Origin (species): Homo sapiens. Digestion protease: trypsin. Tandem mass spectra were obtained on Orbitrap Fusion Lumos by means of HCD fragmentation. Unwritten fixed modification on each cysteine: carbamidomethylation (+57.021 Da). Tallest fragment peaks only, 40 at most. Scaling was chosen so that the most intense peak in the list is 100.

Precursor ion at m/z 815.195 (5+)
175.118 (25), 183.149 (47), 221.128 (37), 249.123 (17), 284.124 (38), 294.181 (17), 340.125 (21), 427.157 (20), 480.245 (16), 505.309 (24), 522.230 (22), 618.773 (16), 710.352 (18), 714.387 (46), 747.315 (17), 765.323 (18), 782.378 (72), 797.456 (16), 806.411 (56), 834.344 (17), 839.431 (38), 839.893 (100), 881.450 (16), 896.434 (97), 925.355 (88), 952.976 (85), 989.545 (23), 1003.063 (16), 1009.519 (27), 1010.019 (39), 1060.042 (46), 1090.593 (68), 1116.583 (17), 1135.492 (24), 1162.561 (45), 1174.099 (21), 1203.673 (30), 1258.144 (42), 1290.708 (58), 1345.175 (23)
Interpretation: KCPDYTCPITFSSPADITILLDGSASVGSHNFDTTKR
Match probability: 99%
Other contenders: nothing close
Elemental formula: C176H275N47O60S2; Theoretical neutral mass: 4070.9354 Da; Bond coverage: 19 of 36; Protein: Collagen alpha-1(VI) chain (COL6A1, P12109); Protein positions: 814-850; Taxon: Homo sapiens; Neutral mass: 4070.939 Da
Labelled peaks: 175.118 -> y(1)+ | 221.128 -> int. TF-CO | 249.123 -> int. TF | 284.124 -> int. PAD | 505.309 -> y(4)+ | 618.773 -> b(10)++ | 710.352 -> y(13)++ | 747.315 -> b(6)-H2O+ | 765.323 -> b(6)+ | 782.378 -> y(15)++ | 839.893 -> y(16)++ | 881.450 -> y(7)+ | 896.434 -> y(17)++ | 925.355 -> b(7)+ | 952.976 -> y(18)++ | 1009.519 -> y(19)++ | 1010.019 -> y(19)++ 13C | 1060.042 -> y(20)++ | 1116.583 -> y(21)++ | 1135.492 -> b(9)+ | 1162.561 -> y(10)+ | 1174.099 -> y(22)++ | 1258.144 -> y(24)++ | 1345.175 -> y(26)++
Apparently also in the isolation window: DSHSLTTNIMEILR (2+, m/z 815.42): 340.125 -> b(3)+ | 427.157 -> b(4)+ | 989.545 -> y(8)+ | 1090.593 -> y(9)+ | 1203.673 -> y(10)+ | 1290.708 -> y(11)+